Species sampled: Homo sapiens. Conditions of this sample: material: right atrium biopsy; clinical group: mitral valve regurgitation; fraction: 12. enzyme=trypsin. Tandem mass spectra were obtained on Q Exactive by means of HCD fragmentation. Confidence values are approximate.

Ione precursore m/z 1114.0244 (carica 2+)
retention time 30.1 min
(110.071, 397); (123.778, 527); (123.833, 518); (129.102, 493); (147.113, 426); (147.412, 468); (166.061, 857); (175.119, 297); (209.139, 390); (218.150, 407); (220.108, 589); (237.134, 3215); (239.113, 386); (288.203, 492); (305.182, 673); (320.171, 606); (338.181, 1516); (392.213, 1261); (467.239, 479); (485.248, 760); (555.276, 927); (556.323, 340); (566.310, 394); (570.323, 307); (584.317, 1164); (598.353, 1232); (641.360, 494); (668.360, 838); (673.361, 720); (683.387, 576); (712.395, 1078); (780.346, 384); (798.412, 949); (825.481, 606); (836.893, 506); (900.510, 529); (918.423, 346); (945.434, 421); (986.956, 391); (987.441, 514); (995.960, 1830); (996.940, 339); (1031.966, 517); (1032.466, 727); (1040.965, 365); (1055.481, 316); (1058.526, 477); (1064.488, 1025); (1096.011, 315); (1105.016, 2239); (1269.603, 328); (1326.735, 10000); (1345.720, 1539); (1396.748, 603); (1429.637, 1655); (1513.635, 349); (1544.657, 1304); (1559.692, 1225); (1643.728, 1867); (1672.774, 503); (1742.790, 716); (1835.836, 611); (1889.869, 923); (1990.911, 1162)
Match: VHTFVVDC(cam)SNREDIYSSAK
Reliability: 99%
Theoretical neutral mass: 2226.0375 Da
Mass error: -1.5 ppm
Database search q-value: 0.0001
Measured neutral mass: 2226.034 Da
Residues the ladder does not order: S9-D13
Marked peaks:
m/z 147.11: y1
m/z 218.15: y2
m/z 305.18: y3
m/z 392.21: y4
m/z 555.28: y5
m/z 668.36: y6
m/z 1269.60: y11
m/z 1429.64: y12
m/z 1544.66: y13
m/z 1643.73: y14
m/z 1742.79: y15
m/z 1889.87: y16
m/z 945.43: y16^2+
m/z 1990.91: y17
m/z 995.96: y17^2+
m/z 1064.49: y18^2+
m/z 237.13: b2
m/z 338.18: b3
m/z 485.25: b4
m/z 584.32: b5
m/z 683.39: b6
m/z 798.41: b7
m/z 1559.69: b13
m/z 780.35: b13^2+
m/z 1672.77: b14
m/z 836.89: b14^2+
m/z 1835.84: b15
m/z 918.42: b15^2+
m/z 1040.97: b18^2+
m/z 129.10: y1-H2O
m/z 986.96: y17-H2O^2+
m/z 987.44: y17-NH3^2+
m/z 1055.48: y18-H2O^2+
m/z 320.17: b3-H2O
m/z 467.24: b4-H2O
m/z 566.31: b5-H2O
m/z 996.94: b17-NH3^2+
m/z 1031.97: b18-H2O^2+
m/z 1032.47: b18-NH3^2+
m/z 209.14: a2
m/z 556.32: a5
m/z 1105.02: prec-H2O^2+
m/z 239.11: int HT
m/z 110.07: imm(H)